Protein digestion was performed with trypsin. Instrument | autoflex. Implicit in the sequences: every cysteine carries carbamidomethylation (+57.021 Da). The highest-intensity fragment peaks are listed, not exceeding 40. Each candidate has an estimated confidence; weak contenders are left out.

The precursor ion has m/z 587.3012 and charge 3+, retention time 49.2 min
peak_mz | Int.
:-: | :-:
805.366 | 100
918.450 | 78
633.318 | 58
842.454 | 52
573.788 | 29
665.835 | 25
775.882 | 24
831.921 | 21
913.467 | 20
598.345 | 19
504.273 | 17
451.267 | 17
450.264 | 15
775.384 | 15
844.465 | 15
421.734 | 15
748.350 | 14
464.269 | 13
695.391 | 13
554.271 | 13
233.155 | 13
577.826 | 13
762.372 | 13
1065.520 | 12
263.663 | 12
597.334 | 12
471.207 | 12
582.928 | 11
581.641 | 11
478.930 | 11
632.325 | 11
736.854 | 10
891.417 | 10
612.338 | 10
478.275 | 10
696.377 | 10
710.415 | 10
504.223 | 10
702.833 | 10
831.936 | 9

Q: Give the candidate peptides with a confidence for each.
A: PIKPMQFLGDEETVR (prob. 0.99)

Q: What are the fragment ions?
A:
b7++ 421.734
b8++ 478.275
internal PMQF 504.223
y4 504.273
y5 633.318
b6 695.391
y12-NH3++ 702.833
y6 748.350
y13++ 775.384
y13++ M+1 775.882
y7 805.366
y14++ 831.936
b7 842.454
y8 918.450
y9 1065.520

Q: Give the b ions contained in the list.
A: b6, b7 and b8.

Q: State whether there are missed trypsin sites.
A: No missed sites.